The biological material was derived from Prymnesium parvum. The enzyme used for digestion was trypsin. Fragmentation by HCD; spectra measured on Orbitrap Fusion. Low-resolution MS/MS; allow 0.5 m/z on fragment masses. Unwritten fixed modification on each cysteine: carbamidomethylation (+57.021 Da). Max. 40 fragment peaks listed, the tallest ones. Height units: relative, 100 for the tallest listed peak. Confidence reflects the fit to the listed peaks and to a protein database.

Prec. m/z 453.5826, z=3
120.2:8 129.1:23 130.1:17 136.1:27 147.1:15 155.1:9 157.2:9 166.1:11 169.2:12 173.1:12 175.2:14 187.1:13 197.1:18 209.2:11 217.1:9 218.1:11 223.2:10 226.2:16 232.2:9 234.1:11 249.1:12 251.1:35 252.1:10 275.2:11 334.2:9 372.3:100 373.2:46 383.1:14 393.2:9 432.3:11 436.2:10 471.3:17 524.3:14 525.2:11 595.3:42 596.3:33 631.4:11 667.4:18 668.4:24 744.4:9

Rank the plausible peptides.
1. LHSGEAPPVVPGAK (prob. 0.99)

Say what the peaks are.
129.1  y(1)-H2O
147.1  y(1)
218.1  y(2)
223.2  a(2)
251.1  b(2)
275.2  y(3)
334.2  y(7)^2+
372.3  y(4)
383.1  y(8)^2+
471.3  y(5)
524.3  b(5)
595.3  b(6)
667.4  y(7)

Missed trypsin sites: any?
Zero missed sites.

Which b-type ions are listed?
b2, b5 and b6.